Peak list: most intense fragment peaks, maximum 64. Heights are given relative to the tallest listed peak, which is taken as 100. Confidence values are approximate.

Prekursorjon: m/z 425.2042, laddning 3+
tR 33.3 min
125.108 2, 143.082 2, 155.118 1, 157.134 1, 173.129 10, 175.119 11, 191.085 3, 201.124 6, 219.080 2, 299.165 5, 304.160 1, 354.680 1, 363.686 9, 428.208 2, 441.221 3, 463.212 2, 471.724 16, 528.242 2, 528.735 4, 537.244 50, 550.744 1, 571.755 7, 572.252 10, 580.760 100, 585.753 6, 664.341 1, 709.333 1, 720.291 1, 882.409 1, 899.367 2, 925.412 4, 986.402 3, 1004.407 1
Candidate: LSMSEERHER
Chance of being right: 99%
Lower-ranked matches: none
Molecular formula: C50H84N18O19S
Cleavages seen: 9 of 9
Residues the ladder does not order: none
Fragment annotation:
125.108 2 unassigned, 143.082 2 unassigned, 155.118 1 unassigned, 157.134 1 unassigned, 173.129 10 a2+, 175.119 11 y1+, 191.085 3 internal SM-CO, 201.124 6 b2+, 219.080 2 internal SM, 299.165 5 y4++, 304.160 1 y2+, 354.680 1 y5-H2O++, 363.686 9 y5++, 428.208 2 y6++, 441.221 3 y3+, 463.212 2 y7-NH3++, 471.724 16 y7++, 528.242 2 y8-H2O++, 528.735 4 y8-NH3++, 537.244 50 y8++, 550.744 1 unassigned, 571.755 7 y9-H2O++, 572.252 10 y9-NH3++, 580.760 100 y9++, 585.753 6 unassigned, 664.341 1 unassigned, 709.333 1 y5-NH3+, 720.291 1 unassigned, 882.409 1 unassigned, 899.367 2 unassigned, 925.412 4 y7-NH3+, 986.402 3 unassigned, 1004.407 1 unassigned

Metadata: organism=Homo sapiens. Dissociation method: HCD.